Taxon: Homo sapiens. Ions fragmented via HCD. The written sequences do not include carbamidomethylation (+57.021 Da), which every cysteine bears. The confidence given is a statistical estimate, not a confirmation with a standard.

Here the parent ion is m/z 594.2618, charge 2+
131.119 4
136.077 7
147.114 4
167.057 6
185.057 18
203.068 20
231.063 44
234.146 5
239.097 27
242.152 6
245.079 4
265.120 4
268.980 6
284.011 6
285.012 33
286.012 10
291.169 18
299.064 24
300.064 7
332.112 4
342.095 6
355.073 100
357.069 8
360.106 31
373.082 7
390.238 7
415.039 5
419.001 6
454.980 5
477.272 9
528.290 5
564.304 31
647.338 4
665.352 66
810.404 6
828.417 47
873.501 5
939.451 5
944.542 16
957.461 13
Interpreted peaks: 147.114 is y1, 234.146 is y2, 291.169 is y3, 390.238 is y4, 477.272 is y5, 564.304 is y6, 665.352 is y7, 828.417 is y8, 957.461 is y9, 231.063 is b2, 360.106 is b3, 647.338 is y7-18, 810.404 is y8-18, 939.451 is y9-18, 342.095 is b3-18, 203.068 is a2, 332.112 is a3, 245.079 is int DE, 265.120 is int YT, 136.077 is Imm-Y
Rank 1: DDEYTSSVGSK
How sure: secure, 99%
Modifications: none
Chemical formula: C48H74N12O23
Bond coverage: 9 of 10
Organism: Homo sapiens
Neutral mass: 1186.509 Da
Order not shown by the fragments: none